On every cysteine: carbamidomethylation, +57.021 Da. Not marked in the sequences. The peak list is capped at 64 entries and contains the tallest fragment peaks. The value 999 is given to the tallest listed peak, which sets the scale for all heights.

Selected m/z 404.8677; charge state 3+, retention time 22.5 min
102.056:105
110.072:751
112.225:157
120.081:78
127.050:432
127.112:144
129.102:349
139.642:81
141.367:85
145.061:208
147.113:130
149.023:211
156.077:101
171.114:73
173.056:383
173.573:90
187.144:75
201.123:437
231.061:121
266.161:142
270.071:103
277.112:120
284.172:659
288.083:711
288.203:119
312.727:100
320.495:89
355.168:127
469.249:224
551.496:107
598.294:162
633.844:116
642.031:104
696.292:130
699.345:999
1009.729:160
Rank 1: IGDDITENAHK [99%]
Monoisotopic mass: 1211.5782 Da
Precursor mass error: +2.5 ppm
Matched intensity: 53%
Bonds covered: 6 of 10
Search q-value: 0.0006
Neutral mass: 1211.581 Da
What each peak is:
102.06  imm. E
110.07  imm. H
129.10  y1-H2O
147.11  y1
171.11  b2
266.16  y2-H2O
284.17  y2
288.08  internal-GDD
469.25  y4
598.29  y5
699.35  y6

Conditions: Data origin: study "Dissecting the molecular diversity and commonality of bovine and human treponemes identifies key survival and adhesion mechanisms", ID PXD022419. Sample conditions: organism: Treponema pedis; material: cell pellet. Digestion: trypsin. Instrument | Q Exactive.